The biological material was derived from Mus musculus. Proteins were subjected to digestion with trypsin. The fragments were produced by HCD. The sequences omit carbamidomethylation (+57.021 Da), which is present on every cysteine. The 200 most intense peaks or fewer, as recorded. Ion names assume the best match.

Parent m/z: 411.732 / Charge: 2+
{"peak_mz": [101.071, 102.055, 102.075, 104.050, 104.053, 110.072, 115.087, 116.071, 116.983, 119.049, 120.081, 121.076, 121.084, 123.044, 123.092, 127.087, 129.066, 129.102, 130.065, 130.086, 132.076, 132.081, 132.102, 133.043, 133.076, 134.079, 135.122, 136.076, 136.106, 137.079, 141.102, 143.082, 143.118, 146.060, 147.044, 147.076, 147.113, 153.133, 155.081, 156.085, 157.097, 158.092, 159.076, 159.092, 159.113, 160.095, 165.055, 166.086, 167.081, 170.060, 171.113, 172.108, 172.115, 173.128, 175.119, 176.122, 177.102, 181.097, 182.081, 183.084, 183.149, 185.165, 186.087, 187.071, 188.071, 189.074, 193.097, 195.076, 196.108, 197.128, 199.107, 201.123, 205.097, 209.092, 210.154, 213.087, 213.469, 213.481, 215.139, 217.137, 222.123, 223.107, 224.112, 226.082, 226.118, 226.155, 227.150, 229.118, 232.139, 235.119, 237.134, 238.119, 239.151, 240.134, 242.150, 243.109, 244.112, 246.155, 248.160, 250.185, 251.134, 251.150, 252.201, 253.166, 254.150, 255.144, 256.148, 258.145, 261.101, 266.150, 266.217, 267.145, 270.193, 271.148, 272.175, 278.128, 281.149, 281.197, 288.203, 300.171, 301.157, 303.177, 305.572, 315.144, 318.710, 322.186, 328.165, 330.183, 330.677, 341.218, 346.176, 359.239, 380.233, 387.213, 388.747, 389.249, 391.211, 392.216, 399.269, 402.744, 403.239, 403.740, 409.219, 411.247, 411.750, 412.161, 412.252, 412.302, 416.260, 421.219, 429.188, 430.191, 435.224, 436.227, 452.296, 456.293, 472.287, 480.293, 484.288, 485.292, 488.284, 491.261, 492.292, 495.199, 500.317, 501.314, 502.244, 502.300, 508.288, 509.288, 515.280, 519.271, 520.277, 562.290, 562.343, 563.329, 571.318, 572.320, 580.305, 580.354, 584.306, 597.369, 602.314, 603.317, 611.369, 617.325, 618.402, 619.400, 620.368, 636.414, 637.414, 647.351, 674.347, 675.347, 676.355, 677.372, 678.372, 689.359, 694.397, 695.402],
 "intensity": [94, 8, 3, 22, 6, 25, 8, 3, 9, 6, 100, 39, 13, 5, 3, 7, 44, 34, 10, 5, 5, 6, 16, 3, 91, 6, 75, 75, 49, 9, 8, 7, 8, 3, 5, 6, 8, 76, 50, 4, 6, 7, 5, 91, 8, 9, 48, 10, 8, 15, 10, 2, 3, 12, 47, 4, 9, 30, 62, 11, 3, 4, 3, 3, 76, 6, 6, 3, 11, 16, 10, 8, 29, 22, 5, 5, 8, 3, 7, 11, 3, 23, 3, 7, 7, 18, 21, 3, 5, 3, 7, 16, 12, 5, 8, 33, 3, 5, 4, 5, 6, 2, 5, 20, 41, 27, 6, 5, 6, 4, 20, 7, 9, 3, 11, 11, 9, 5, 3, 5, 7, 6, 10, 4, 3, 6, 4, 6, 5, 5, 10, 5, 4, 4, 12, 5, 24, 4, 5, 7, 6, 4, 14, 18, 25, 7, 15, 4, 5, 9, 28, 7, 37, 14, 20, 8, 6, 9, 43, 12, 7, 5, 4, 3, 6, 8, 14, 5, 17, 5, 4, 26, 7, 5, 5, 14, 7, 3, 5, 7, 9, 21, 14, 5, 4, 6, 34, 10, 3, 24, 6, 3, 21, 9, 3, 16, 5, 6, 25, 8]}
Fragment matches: 153.133: y1 +K[+6.0201], 266.217: y2 +I, 452.296: y3 +W, 580.354: y4 +Q, 694.397: y5 +N, 129.066: b2 +GA, 243.109: b3 +N, 135.122: y1-H2O, 136.106: y1-NH3, 562.343: y4-H2O, 563.329: y4-NH3, 677.372: y5-NH3, 226.082: b3-NH3, 101.071: a2, 429.188: internal-NQW, 159.092: imm. W, 102.075: a2 iso1, 160.095: imm. W iso1, 244.112: b3 iso1, 430.191: internal-NQW iso1, 678.372: y5-NH3 iso1, 695.402: y5 iso1
Top candidate: GANQWIK[+6.0201], 99%
Mods: a heavy SILAC label on K7
Monoisotopic mass: 821.4491 Da
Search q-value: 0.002
Protein match: Pyruvate dehydrogenase E1 component subunit alpha, somatic form, mitochondrial (Pdha1, P35486)